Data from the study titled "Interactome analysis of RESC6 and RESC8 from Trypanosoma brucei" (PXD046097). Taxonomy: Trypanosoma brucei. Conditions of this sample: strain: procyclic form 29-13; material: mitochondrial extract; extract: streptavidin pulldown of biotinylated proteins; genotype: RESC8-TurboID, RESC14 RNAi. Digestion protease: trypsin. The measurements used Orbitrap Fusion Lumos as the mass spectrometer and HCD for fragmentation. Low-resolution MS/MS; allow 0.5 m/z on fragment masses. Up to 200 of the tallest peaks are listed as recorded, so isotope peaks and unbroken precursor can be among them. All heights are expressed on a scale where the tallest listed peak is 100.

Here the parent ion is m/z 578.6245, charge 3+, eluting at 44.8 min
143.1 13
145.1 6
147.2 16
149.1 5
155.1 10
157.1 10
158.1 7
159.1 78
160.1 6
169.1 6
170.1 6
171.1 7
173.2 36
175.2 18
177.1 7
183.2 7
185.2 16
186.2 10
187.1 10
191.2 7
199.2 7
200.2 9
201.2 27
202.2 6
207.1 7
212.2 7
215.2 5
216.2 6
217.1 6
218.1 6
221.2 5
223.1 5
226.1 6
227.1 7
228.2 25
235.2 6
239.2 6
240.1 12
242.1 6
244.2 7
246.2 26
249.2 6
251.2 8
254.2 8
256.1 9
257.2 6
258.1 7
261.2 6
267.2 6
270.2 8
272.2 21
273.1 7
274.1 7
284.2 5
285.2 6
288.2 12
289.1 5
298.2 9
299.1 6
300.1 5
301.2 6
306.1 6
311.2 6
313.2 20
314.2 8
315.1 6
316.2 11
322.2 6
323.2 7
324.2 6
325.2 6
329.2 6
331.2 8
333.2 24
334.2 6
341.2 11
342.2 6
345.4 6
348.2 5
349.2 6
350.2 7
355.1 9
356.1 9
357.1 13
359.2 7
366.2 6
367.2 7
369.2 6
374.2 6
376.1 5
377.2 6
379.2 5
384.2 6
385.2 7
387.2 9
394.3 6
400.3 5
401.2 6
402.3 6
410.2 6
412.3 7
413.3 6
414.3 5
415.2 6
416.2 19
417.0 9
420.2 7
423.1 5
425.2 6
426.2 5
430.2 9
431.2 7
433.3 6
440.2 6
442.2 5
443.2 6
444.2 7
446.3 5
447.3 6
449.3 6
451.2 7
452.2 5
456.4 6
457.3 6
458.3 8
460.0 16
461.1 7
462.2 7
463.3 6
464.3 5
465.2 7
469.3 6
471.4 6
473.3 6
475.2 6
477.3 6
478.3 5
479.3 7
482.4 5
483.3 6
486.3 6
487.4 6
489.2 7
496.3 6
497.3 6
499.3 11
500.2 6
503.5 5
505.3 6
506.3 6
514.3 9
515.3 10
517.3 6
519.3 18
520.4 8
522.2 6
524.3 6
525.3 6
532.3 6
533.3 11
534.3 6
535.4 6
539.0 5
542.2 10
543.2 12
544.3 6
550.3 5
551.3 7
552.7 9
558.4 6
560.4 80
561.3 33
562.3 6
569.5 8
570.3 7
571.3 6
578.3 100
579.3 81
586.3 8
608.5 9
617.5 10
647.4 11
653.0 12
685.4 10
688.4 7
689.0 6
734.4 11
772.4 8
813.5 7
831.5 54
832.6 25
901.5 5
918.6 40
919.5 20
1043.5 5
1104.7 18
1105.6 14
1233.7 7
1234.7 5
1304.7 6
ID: TGSLAAEWSPSKGEWK [0.99]
Formula: C78H116N20O25; Monoisotopic mass: 1732.8420 Da; Precursor error: +5.5 ppm; Intensity explained: 21%; Cleavages seen: 12 of 15; Protein: Archaic translocase outer mitochondrial membrane 40 (Tb09.211.1240, Q38E31); Measured neutral mass: 1732.852 Da; Order taken from the database: T1-S3, G13-E14
Explained peaks: 147.2 y1+, 333.2 y2+, 519.3 y4+, 647.4 y5+, 734.4 y6+, 831.5 y7+, 918.6 y8+, 460.0 y8++, 1104.7 y9+, 1233.7 y10+, 617.5 y10++, 1304.7 y11+, 653.0 y11++, 688.4 y12++, 246.2 b3+, 359.2 b4+, 430.2 b5+, 444.2 y3-H2O+, 813.5 y7-H2O+, 228.2 b3-H2O+, 341.2 b4-H2O+, 483.3 b6-H2O+, 331.2 a4+, 608.5 b12++ or y10-H2O++, 520.4 y4+ isotope, 832.6 y7+ isotope, 919.5 y8+ isotope, 1105.6 y9+ isotope, 1234.7 y10+ isotope